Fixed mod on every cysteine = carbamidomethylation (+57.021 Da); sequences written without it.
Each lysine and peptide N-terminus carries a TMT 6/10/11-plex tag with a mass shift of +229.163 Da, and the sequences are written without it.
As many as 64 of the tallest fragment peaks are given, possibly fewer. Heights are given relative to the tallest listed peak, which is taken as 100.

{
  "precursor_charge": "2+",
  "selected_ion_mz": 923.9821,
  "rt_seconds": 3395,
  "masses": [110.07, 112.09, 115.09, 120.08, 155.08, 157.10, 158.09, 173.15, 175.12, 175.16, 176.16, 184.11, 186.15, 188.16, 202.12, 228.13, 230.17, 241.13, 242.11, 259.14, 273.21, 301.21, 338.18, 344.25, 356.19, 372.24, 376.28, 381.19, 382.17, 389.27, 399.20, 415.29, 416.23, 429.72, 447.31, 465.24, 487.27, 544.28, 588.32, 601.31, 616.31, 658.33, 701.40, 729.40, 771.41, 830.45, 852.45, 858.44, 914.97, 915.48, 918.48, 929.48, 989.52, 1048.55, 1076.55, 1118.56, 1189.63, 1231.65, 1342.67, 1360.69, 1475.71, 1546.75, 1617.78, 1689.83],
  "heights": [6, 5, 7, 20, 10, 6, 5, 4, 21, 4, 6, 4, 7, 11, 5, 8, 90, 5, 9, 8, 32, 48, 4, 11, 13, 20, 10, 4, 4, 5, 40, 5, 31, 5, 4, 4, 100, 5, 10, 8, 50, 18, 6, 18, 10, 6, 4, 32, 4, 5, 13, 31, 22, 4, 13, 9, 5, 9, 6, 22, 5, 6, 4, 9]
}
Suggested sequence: AADELEAFLGGGAPGSR - 99%
Formula: C77[13C]4H128N21[15N]O27 | Calculated monoisotopic mass: 1845.9424 Da | Precursor error: +3.9 ppm | Explained intensity: 84% | Bonds covered: 14 of 16 | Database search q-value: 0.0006 | From protein: Rab-like protein 6 (Rabl6, Q5U3K5) | Location: 699-715 | Neutral mass: 1845.950 Da | Order not fixed by the main ion series: P14-S16
What each peak is:
immonium R-NH3 112.09
immonium F 120.08
int. PG 155.08
y1-NH3 158.09
y1 175.12
int. LGG 228.13
whole tag 230.17
int. PGS 242.11
a1 273.21
b1 301.21
a2 344.25
b2 372.24
y4-NH3 399.20
y4 416.23
b3 487.27
y6 544.28
a4 588.32
y7 601.31
b4 616.31
y8 658.33
a5 701.40
b5 729.40
y9 771.41
a6 830.45
b6 858.44
precursor-H2O++ 914.97
precursor-H2O++ iso1 915.48
y10 918.48
b7 929.48
y11 989.52
a8 1048.55
b8 1076.55
y12 1118.56
b9 1189.63
y13 1231.65
b12-H2O 1342.67
b12 1360.69
y15 1475.71
y16 1546.75

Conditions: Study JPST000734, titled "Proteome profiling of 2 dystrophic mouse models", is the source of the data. Source organism: Mus musculus. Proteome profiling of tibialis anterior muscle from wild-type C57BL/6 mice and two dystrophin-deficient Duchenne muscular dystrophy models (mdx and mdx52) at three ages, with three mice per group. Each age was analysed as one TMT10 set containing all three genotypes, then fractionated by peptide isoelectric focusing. Sample details: strain: C57BL/6 background; material: tibialis anterior muscle; health: mixed: healthy and Duchenne muscular dystrophy models; multiplexed genotypes: wild type, mdx, mdx52 (3 mice each); fraction: IEF fraction 23. The proteins had been digested by trypsin. The instrument in this experiment was Q Exactive; ions were fragmented by HCD.